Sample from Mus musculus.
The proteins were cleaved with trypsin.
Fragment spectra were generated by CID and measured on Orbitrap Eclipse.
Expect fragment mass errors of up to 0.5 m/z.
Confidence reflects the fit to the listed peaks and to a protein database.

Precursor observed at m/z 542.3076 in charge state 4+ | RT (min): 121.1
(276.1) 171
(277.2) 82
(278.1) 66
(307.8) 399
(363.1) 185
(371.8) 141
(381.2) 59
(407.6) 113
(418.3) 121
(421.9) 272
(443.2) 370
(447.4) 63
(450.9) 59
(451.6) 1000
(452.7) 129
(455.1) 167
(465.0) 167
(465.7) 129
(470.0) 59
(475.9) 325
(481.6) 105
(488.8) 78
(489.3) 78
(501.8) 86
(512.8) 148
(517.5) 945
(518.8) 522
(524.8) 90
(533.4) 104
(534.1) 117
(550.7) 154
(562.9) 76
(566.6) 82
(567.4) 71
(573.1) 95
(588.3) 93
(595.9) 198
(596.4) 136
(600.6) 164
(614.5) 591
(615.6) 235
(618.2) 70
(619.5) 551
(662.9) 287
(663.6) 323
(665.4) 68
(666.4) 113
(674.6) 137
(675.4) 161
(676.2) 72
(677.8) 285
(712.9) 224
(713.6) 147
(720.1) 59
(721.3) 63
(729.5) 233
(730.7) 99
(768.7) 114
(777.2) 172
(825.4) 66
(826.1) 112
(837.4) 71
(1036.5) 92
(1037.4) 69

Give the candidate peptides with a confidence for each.
(tmtpro)-LVPDLSNFYAQYK(tmtpro)
Confidence in the match: very high

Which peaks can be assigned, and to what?
y(2) 2+ or b(3) 2+ at 307.8; y(3) 2+ at 371.8; b(1) at 418.3; b(6) 2+ at 465.7; y(5) 2+ at 488.8; b(2) at 517.5; b(8) 2+ at 595.9; y(2) or b(3) at 614.5; y(7) 2+ at 619.5; y(8) 2+ at 662.9; b(9) 2+ at 677.8; b(10) 2+ at 712.9; b(4) at 729.5; b(4) iso1 at 730.7; b(11) 2+ or y(10) 2+ at 777.2; y(11) 2+ at 825.4

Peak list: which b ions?
b1, b2, b4, b6, b8, b9 and b10.

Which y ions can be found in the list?
y3, y5, y7, y8 and y11.

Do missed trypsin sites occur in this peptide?
Missed sites: 0.